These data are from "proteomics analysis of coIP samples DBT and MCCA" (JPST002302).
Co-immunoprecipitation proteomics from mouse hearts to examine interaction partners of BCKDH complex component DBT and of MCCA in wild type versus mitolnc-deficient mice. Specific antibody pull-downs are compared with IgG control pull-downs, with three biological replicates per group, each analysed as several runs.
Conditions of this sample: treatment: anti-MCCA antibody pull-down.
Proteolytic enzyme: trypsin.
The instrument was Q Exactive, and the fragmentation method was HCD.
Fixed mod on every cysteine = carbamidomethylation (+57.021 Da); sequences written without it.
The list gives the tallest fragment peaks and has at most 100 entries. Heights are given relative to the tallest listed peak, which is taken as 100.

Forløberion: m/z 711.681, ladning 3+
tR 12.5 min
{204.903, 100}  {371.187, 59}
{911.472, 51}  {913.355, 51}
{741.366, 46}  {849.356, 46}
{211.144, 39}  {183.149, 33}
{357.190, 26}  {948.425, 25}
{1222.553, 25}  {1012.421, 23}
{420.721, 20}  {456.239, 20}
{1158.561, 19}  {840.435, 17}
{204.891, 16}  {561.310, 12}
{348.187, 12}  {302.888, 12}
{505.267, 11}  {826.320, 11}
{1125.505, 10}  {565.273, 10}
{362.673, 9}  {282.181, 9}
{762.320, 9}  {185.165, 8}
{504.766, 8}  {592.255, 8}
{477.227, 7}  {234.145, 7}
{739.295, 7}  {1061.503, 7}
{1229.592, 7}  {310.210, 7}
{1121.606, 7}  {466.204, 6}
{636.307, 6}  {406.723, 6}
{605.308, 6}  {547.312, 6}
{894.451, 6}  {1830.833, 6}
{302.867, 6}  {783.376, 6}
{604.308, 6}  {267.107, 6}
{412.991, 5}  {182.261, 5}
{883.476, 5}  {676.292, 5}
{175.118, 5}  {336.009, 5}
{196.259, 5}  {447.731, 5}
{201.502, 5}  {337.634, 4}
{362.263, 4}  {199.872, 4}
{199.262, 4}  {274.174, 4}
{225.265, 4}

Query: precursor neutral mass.
2132.021 Da [(m/z − 1.00728) × 3].

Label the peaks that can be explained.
{"183.15": "PL-CO internal", "211.14": "PL internal", "234.15": "y2", "267.11": "EH internal", "282.18": "APL internal", "310.21": "PLV internal", "348.19": "y3", "362.67": "b6-NH3(2+)", "371.19": "b6(2+)", "420.72": "b7(2+)", "447.73": "b8-NH3(2+)", "456.24": "b8(2+)", "466.20": "AQEH internal", "477.23": "y4", "504.77": "b9(2+)", "561.31": "b10(2+)", "592.26": "y5", "604.31": "b5", "739.30": "y6", "741.37": "b6", "762.32": "y7-CH4SO", "826.32": "y7", "840.44": "b7", "849.36": "y8-CH4SO", "883.48": "a8", "894.45": "b8-NH3", "911.47": "b8", "913.36": "y8", "948.43": "y9-CH4SO", "1012.42": "y9", "1061.50": "y10-CH4SO", "1121.61": "b10", "1125.51": "y10", "1158.56": "y11-CH4SO", "1222.55": "y11", "1229.59": "y12-CH4SO"}

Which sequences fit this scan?
KFAQEHVAPLVSSM[Oxidation]DENSK
Match confidence: 0.99

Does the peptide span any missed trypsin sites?
The sequence shows 1: after K1.